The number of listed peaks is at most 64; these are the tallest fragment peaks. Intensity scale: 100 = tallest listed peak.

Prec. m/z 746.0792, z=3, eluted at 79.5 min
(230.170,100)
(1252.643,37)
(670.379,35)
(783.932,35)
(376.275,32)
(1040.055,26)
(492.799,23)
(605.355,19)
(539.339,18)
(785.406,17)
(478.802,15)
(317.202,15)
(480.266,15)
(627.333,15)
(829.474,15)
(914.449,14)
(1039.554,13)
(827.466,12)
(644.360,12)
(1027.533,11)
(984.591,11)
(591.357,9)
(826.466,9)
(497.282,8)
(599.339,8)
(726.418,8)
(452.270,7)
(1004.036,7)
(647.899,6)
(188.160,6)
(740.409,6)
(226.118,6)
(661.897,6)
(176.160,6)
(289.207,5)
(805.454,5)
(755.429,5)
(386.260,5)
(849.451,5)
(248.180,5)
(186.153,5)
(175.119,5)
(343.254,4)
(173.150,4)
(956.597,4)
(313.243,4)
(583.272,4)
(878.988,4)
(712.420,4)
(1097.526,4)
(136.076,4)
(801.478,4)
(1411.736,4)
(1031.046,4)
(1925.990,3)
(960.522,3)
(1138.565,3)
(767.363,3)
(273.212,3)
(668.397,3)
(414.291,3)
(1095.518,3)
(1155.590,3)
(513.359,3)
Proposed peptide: (tmt)-SYFK(tmt)PQLEDMYK(tmt) - firm, 99%
Theoretical neutral mass: 2235.2218 Da
Mass error: -2.7 ppm
Explained intensity: 69%
Backbone bonds with an ion: 11 of 11
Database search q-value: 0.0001
Residues whose order the peaks leave open: none
Ion assignments:
immonium Y	136.076
int PQ	226.118
cleaved tag	230.170
a1	289.207
b1	317.202
y1	376.275
a2	452.270
b2	480.266
b4 2+	492.799
y2	539.339
int PQLED	583.272
a3	599.339
b6 2+	605.355
b3	627.333
b7 2+	661.897
int YFK(tmt)	668.397
y3	670.379
b8 2+	726.418
precursor-NH3 3+	740.409
b9 2+	783.932
y4	785.406
y9 2+	805.454
b10 2+	849.451
y10 2+	878.988
y5	914.449
a4	956.597
y11 2+	960.522
b4	984.591
y6	1027.533
y7-NH3	1138.565
y7	1155.590
y8	1252.643

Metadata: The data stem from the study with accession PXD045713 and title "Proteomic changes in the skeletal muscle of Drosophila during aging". The sample was taken from Drosophila melanogaster. Sample details: run type: fraction series; strain: w1118; material: thorax (skeletal muscle), male; mixed conditions: age 1 week and 8 weeks; fraction: 6. Protease used: trypsin. Which instrument and fragmentation? Orbitrap Fusion and HCD.